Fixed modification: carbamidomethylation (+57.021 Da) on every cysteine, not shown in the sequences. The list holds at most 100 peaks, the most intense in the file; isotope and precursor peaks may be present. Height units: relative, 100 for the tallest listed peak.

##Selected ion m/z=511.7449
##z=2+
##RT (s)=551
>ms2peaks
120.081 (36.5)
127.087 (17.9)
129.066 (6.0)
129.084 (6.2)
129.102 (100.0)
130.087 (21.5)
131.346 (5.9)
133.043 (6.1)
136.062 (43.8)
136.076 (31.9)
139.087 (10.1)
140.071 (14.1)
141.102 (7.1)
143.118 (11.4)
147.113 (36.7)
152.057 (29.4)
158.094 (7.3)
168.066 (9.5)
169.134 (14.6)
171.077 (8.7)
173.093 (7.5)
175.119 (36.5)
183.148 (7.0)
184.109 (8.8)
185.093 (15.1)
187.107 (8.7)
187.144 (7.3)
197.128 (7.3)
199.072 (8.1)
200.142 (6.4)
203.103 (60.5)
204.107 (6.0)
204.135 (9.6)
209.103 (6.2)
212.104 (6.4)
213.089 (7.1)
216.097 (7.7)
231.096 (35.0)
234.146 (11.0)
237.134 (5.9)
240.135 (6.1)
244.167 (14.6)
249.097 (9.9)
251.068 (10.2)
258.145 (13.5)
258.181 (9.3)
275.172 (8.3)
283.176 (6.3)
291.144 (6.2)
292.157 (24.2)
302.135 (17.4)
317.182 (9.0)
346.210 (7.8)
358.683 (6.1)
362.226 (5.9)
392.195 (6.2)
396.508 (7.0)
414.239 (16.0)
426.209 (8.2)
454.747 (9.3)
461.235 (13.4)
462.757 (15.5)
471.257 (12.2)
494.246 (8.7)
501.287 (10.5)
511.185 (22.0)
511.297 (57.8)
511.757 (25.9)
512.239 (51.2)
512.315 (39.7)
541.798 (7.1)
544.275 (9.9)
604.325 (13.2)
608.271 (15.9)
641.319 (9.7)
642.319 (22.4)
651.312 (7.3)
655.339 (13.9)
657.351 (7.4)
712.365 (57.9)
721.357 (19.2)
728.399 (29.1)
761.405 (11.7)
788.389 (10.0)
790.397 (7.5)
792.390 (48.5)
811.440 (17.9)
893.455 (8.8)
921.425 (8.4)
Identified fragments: [(147.11, "y_1+ +K"), (275.17, "y_2+ +Q"), (346.21, "y_3+ +A"), (461.24, "y_4+ +D"), (608.27, "y_5+ +M(ox)"), (721.36, "y_6+ +L"), (792.39, "y_7+ +A"), (921.43, "y_8+ +E"), (231.10, "b_2+ +TE"), (302.14, "b_3+ +A"), (129.10, "y_1-H2O+"), (130.09, "y_1-NH3+"), (258.15, "y_2-NH3+"), (544.28, "y_5-CH4SO+"), (728.40, "y_7-CH4SO+"), (213.09, "b_2-H2O+"), (203.10, "a_2+"), (204.11, "a_2+ 13C")]
Top candidate: TEALM(ox)DAQK (0.99)
Mods: oxidation on M5
Monoisotopic mass: 1021.4750 Da
Bonds covered: 8 of 8
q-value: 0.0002
Source protein: Laminin subunit beta-2 (LAMB2, P55268)
Organism: Homo sapiens
Neutral mass: 1021.475 Da
Order not shown by the fragments: none

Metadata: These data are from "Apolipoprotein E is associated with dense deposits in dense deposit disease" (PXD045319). Organism of origin: Homo sapiens. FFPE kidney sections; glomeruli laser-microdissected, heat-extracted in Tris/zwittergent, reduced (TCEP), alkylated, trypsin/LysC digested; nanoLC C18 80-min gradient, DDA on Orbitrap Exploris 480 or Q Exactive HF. Sample conditions: material: laser-microdissected glomeruli (FFPE kidney biopsy). The protease used was trypsin.